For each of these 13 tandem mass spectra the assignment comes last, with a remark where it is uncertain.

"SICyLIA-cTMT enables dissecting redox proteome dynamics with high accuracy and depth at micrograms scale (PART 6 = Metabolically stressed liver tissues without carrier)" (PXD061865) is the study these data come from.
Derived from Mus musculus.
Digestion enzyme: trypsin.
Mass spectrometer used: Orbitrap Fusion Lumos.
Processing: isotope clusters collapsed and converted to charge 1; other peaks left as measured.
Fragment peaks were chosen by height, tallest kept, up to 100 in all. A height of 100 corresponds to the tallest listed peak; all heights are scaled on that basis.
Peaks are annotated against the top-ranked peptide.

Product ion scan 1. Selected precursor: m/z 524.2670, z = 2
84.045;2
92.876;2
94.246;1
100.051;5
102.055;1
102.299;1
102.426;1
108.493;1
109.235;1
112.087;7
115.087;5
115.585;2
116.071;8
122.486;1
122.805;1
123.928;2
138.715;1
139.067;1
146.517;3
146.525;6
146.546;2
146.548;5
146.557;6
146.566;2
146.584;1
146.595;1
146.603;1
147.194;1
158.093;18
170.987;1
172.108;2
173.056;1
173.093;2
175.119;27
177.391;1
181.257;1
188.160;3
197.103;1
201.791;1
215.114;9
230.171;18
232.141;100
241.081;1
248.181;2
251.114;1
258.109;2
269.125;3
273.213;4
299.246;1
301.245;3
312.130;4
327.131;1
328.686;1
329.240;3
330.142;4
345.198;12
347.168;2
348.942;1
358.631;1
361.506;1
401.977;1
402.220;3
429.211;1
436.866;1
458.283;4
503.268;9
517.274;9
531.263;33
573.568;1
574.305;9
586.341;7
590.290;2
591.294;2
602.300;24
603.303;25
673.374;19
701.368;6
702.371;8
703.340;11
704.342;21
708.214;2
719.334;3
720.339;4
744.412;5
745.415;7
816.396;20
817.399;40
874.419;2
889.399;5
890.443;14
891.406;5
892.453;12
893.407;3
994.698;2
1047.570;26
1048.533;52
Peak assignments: y1+ +R = 175.119, y2+ +G = 232.141, y3+ +D = 347.168, y5+ +AV = 517.274, y7+ +GE = 703.340, b1+ +[+229.1629]-D = 345.198, b2+ +G = 402.220, b3+ +E = 531.263, b4+ +A = 602.300, b5+ +V = 701.368, b6+ +D = 816.396, y1-NH3+ = 158.093, y2-NH3+ = 215.114, y3-NH3+ = 330.142, y4-NH3+ = 429.211, a3+ = 503.268, a4+ = 574.305, a5+ = 673.374, int(DG) = 173.056, int(GEA) = 258.109, imm(E-H2O) = 84.045, imm(E) = 102.055, imm(R-NH3) = 112.087, whole tag = 230.171
Peptide: [+229.1629]-DGEAVDGR (high)

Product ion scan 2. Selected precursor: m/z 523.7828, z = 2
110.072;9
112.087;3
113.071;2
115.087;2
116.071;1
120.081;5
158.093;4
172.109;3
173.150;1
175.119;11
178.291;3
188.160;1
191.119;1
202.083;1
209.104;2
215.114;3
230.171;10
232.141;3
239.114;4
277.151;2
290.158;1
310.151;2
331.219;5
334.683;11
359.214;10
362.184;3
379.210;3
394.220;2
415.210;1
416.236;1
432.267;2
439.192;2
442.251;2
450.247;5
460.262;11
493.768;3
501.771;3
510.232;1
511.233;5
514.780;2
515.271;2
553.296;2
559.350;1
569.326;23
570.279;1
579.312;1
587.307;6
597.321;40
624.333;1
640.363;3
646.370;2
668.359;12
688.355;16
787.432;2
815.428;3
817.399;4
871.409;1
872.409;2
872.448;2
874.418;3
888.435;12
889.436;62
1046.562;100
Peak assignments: y1+ +R = 175.119, y2+ +G = 232.141, y3+ +F = 379.210, y4+ +A = 450.247, y5+ +H = 587.307, y6+ +T = 688.355, b1+ +[+229.1629]-E = 359.214, b2+ +T = 460.262, b3+ +H = 597.321, b4+ +A = 668.359, b4++ = 334.683, b5+ +F = 815.428, b6+ +G = 872.448, y1-NH3+ = 158.093, y2-NH3+ = 215.114, y3-NH3+ = 362.184, y5-NH3+ = 570.279, b2-H2O+ = 442.251, b3-H2O+ = 579.312, a1+ = 331.219, a2+ = 432.267, a3+ = 569.326, a4+ = 640.363, a5+ = 787.432, precursor-H2O++ = 514.780, precursor-NH3++ = 515.271, precursor+ = 1046.562, int(HA) = 209.104, int(TH) = 239.114, int(THA) = 310.151, imm(H) = 110.072, imm(R-NH3) = 112.087, imm(F) = 120.081, whole tag = 230.171
Peptide: [+229.1629]-ETHAFGR (high)

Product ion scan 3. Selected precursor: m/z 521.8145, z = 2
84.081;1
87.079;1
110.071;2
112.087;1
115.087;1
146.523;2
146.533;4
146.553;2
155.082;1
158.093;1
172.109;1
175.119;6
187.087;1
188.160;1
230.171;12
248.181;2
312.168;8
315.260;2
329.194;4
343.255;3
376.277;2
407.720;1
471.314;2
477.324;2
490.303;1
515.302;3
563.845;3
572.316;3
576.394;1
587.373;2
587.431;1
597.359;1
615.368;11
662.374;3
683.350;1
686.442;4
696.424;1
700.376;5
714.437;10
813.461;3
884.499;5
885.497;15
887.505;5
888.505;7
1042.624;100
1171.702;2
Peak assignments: y1+ +R = 175.119, y3+ +PG = 329.194, y6+ +GSV = 572.316, y7+ +Q = 700.376, b1+ +[+229.1629]-L = 343.255, b2+ +Q = 471.314, b4+ +GS = 615.368, b5+ +V = 714.437, y1-NH3+ = 158.093, y3-NH3+ = 312.168, y7-NH3+ = 683.350, b4-H2O+ = 597.359, b5-H2O+ = 696.424, a1+ = 315.260, a4+ = 587.373, a5+ = 686.442, precursor+ = 1042.624, imm(R-NH3) = 112.087, whole tag = 230.171
Peptide: [+229.1629]-LQGSVPGR (fairly high)

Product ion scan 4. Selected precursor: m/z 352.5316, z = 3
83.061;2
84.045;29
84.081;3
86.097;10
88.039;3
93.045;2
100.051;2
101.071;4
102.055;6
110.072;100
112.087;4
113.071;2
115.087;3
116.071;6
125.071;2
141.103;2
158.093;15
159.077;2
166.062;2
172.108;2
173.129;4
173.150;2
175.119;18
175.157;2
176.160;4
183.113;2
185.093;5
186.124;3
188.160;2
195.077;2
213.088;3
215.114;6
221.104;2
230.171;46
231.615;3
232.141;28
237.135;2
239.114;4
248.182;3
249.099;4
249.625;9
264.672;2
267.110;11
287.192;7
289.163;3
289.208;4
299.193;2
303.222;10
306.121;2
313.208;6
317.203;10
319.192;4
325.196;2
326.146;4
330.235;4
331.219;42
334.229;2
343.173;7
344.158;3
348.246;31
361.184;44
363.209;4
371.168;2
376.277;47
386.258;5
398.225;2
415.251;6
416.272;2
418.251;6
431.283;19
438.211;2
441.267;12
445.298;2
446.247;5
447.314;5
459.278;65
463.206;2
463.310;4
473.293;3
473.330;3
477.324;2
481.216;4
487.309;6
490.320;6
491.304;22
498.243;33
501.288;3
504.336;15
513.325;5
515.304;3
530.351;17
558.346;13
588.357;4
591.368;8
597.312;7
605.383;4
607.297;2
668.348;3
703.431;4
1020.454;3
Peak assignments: y1+ +R = 175.119, y2+ +G = 232.141, y3+ +E = 361.184, y4+ +H = 498.243, y4++ = 249.625, y5+ +V = 597.312, b1+ +[+229.1629]-T = 331.219, b2+ +Q = 459.278, b3+ +V = 558.346, y1-NH3+ = 158.093, y2-NH3+ = 215.114, y3-H2O+ = 343.173, y3-NH3+ = 344.158, y4-NH3+ = 481.216, b2-H2O+ = 441.267, a1+ = 303.222, a2+ = 431.283, a3+ = 530.351, int(VH) = 237.135, int(HE-CO) = 239.114, int(HE-H2O) = 249.099, int(HE) = 267.110, imm(E-H2O) = 84.045, imm(Q) = 101.071, imm(E) = 102.055, imm(H) = 110.072, imm(R-NH3) = 112.087, whole tag = 230.171
Peptide: [+229.1629]-TQVHEGR (fairly high)

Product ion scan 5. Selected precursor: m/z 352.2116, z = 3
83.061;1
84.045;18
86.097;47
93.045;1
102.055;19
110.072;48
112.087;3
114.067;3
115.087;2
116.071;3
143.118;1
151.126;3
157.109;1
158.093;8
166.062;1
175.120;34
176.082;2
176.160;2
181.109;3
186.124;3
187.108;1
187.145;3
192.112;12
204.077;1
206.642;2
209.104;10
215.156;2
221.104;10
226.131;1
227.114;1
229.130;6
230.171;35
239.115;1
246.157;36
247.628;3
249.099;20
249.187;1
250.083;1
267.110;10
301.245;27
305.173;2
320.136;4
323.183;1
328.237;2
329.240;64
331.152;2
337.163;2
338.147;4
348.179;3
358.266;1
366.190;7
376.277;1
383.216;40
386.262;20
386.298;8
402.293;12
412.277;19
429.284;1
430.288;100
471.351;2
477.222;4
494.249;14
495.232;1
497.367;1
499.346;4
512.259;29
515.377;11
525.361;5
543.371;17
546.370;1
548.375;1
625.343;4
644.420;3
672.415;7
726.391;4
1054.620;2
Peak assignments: y1+ +R = 175.120, y2+ +A = 246.157, y3+ +H = 383.216, y3++ = 192.112, y4+ +E = 512.259, y5+ +I = 625.343, y6+ +T = 726.391, b1+ +[+229.1629]-V = 329.240, b2+ +T = 430.288, b3+ +I = 543.371, b4+ +E = 672.415, y1-H2O+ = 157.109, y1-NH3+ = 158.093, y2-NH3+ = 229.130, y3-NH3+ = 366.190, y4-H2O+ = 494.249, y4-NH3+ = 495.232, y4-H2O++ = 247.628, b2-H2O+ = 412.277, b3-H2O+ = 525.361, a1+ = 301.245, a2+ = 402.293, a3+ = 515.377, a4+ = 644.420, precursor+ = 1054.620, int(HA-CO) = 181.109, int(HA) = 209.104, int(EH-CO) = 239.115, int(EH-H2O) = 249.099, int(EH) = 267.110, int(EHA-H2O) = 320.136, int(EHA) = 338.147, imm(E-H2O) = 84.045, imm(L/I) = 86.097, imm(E) = 102.055, imm(H) = 110.072, imm(R-NH3) = 112.087, whole tag = 230.171
Peptide: [+229.1629]-VTIEHAR (fairly high)

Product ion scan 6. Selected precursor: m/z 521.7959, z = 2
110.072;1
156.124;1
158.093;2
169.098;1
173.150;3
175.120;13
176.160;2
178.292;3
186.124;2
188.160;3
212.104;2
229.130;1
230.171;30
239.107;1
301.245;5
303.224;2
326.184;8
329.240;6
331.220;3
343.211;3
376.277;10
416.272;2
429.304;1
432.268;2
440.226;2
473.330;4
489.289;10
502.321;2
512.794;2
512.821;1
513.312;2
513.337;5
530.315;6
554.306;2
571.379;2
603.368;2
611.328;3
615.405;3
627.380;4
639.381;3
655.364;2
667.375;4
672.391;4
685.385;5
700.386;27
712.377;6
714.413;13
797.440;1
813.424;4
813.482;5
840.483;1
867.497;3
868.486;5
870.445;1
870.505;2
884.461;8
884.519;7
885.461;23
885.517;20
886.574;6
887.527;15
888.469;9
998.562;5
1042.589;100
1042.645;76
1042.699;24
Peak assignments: y1+ +R = 175.120, y3+ +PA = 343.211, y4++ +N = 229.130, y5+ +P = 554.306, y6+ +G = 611.328, y7+ +T = 712.377, b1+ +[+229.1629]-T = 331.220, b2+ +T = 432.268, b3+ +G = 489.289, b5+ +PN = 700.386, b6+ +P = 797.440, y1-NH3+ = 158.093, y3-NH3+ = 326.184, y4-NH3+ = 440.226, a1+ = 303.224, a5+ = 672.391, precursor-H2O++ = 512.794, precursor+ = 1042.589, whole tag = 230.171
Peptide: [+229.1629]-TTGPNPAR (fairly high)

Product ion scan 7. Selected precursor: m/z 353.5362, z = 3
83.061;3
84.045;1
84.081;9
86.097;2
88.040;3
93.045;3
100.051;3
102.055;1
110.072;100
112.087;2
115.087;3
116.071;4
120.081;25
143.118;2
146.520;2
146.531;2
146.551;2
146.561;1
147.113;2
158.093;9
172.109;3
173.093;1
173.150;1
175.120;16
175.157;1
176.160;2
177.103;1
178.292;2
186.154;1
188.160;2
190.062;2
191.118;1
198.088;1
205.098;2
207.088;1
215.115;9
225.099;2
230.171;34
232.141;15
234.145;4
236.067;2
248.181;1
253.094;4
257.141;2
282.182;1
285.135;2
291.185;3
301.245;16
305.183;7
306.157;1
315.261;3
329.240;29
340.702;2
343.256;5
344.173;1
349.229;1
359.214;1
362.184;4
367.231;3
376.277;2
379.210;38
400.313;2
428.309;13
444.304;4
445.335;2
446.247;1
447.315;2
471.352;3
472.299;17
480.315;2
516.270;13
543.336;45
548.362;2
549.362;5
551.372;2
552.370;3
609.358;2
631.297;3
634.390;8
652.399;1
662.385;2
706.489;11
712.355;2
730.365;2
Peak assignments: y1+ +R = 175.120, y2+ +G = 232.141, y3+ +F = 379.210, y4+ +H = 516.270, y5+ +D = 631.297, y6+ +V = 730.365, b1+ +[+229.1629]-V = 329.240, b2+ +V = 428.309, b3+ +D = 543.336, b4++ +H = 340.702, y1-NH3+ = 158.093, y2-NH3+ = 215.115, y3-NH3+ = 362.184, y6-H2O+ = 712.355, b4-H2O+ = 662.385, a1+ = 301.245, a2+ = 400.313, int(FG-CO) = 177.103, int(FG) = 205.098, int(DH-CO) = 225.099, int(DH) = 253.094, int(HF-CO) = 257.141, int(HF) = 285.135, imm(D) = 88.040, imm(H) = 110.072, imm(R-NH3) = 112.087, imm(F) = 120.081, whole tag = 230.171
Peptide: [+229.1629]-VVDHFGR (fairly high)

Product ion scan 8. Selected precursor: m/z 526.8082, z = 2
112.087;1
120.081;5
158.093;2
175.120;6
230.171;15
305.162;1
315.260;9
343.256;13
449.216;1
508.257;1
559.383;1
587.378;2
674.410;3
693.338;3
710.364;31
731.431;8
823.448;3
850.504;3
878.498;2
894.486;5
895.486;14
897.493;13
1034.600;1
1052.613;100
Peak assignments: y1+ +R = 175.120, y6+ = 710.364, b1+ +[+229.1629]-L = 343.256, b3+ +PF = 587.378, b4+ +S = 674.410, b5+ +G = 731.431, b6+ +F = 878.498, y1-NH3+ = 158.093, y2-NH3+ = 305.162, y4-NH3+ = 449.216, y6-NH3+ = 693.338, a1+ = 315.260, a3+ = 559.383, a6+ = 850.504, precursor+ = 1052.613, imm(R-NH3) = 112.087, imm(F) = 120.081, whole tag = 230.171
Peptide: [+229.1629]-LPFSGFR (medium)

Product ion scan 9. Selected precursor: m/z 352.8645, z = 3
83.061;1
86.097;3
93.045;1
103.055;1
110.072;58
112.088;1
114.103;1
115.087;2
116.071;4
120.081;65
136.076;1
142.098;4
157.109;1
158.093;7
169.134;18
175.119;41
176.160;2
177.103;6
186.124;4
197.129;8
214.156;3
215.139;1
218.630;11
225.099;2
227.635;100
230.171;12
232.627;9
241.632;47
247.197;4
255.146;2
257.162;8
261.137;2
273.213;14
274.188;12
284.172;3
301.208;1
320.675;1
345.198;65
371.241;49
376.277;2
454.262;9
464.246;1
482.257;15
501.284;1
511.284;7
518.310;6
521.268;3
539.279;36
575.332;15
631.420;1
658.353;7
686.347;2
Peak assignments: y1+ +R = 175.119, y2+ +V = 274.188, y3+ +P = 371.241, y3++ = 186.124, y4+ +F = 518.310, y5+ +G = 575.332, b1+ +[+229.1629]-D = 345.198, b2+ +H = 482.257, b2++ = 241.632, b3+ +G = 539.279, b4+ +F = 686.347, y1-H2O+ = 157.109, y1-NH3+ = 158.093, y2-NH3+ = 257.162, y4-NH3+ = 501.284, b2-H2O+ = 464.246, b2-H2O++ = 232.627, b3-H2O+ = 521.268, b3-H2O++ = 261.137, a2+ = 454.262, a3+ = 511.284, a4+ = 658.353, int(PV-CO) = 169.134, int(PV) = 197.129, imm(H) = 110.072, imm(R-NH3) = 112.088, imm(F) = 120.081, whole tag = 230.171
Peptide: [+229.1629]-DHGFPVR (fairly high)

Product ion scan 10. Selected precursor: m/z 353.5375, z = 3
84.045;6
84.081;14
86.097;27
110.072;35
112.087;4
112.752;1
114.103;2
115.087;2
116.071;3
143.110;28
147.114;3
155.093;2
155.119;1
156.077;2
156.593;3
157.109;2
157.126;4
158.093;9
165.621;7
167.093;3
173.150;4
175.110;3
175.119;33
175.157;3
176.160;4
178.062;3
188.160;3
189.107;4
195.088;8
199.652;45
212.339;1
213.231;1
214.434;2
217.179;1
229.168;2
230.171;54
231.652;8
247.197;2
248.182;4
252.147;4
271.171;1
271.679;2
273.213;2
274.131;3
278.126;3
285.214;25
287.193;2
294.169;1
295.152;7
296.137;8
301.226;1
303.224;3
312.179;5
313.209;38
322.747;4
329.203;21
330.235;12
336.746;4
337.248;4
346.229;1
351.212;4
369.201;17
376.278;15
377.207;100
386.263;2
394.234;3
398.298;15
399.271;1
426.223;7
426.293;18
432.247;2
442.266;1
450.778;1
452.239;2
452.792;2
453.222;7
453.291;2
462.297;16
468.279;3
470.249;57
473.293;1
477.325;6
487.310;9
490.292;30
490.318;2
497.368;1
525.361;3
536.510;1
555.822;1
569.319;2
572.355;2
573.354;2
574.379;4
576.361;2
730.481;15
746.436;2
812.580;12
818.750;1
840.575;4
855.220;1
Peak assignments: y1+ +R = 175.119, y2+ +H = 312.179, y2++ = 156.593, y3+ +G = 369.201, y4+ +T = 470.249, y5+ +V = 569.319, b1+ +[+229.1629]-M[+15.9949] = 377.207, b2+ +I = 490.292, y1-H2O+ = 157.109, y1-NH3+ = 158.093, y2-H2O+ = 294.169, y2-NH3+ = 295.152, y4-H2O+ = 452.239, y4-NH3+ = 453.222, b2-CH4SO+ = 426.293, b3-CH4SO+ = 525.361, a2+ = 462.297, int(GH-CO) = 167.093, int(GH) = 195.088, int(TGH-H2O) = 278.126, int(TGH) = 296.137, imm(L/I) = 86.097, imm(H) = 110.072, imm(R-NH3) = 112.087, whole tag = 230.171
Peptide: [+229.1629]-M[+15.9949]IVTGHR (fairly high)

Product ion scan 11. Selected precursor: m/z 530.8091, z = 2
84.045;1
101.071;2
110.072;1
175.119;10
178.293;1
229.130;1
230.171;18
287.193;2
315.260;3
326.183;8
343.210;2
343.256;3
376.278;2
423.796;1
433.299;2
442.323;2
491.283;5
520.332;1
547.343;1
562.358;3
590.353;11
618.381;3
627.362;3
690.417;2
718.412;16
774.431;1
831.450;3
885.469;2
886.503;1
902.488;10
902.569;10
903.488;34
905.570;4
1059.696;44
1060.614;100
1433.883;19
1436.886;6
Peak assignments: y1+ +R = 175.119, y3+ +PA = 343.210, y6+ +GVQ = 627.362, y7+ +F = 774.431, b1+ +[+229.1629]-G = 287.193, b3+ +FG = 491.283, b4+ +V = 590.353, b5+ +Q = 718.412, b7+ +PA = 886.503, y2-NH3+ = 229.130, y3-NH3+ = 326.183, a4+ = 562.358, a5+ = 690.417, precursor+ = 1060.614, imm(Q-NH3) = 84.045, imm(Q) = 101.071, whole tag = 230.171
Peptide: [+229.1629]-GFGVQPAR (fairly high)

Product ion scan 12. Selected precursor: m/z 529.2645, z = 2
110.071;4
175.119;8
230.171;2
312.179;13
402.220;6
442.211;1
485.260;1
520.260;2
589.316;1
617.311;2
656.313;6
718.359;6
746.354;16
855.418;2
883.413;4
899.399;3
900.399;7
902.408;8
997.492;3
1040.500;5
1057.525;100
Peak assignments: y1+ +R = 175.119, y2+ +H = 312.179, y5+ +QSE = 656.313, b2+ +[+229.1629]-GD = 402.220, b4+ +QS = 617.311, b5+ +E = 746.354, b6+ +H = 883.413, b6++ = 442.211, a4+ = 589.316, a5+ = 718.359, a6+ = 855.418, precursor-H2O++ = 520.260, precursor+ = 1057.525, imm(H) = 110.071, whole tag = 230.171
Peptide: [+229.1629]-GDQSEHR (low)

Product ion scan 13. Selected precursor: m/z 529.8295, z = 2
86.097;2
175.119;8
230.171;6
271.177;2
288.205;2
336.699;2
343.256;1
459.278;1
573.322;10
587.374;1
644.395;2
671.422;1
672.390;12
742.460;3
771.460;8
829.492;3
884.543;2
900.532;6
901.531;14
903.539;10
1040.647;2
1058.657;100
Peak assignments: y1+ +R = 175.119, y2+ +I = 288.205, y6+ = 671.422, y7+ +A = 742.460, b3+ +[+229.1629]-SAA = 459.278, b4+ +N = 573.322, b5+ +V = 672.390, b6+ +V = 771.460, b7+ +I = 884.543, y2-NH3+ = 271.177, a5+ = 644.395, precursor+ = 1058.657, imm(L/I) = 86.097, whole tag = 230.171
Peptide: [+229.1629]-SAANVVIR (fairly high)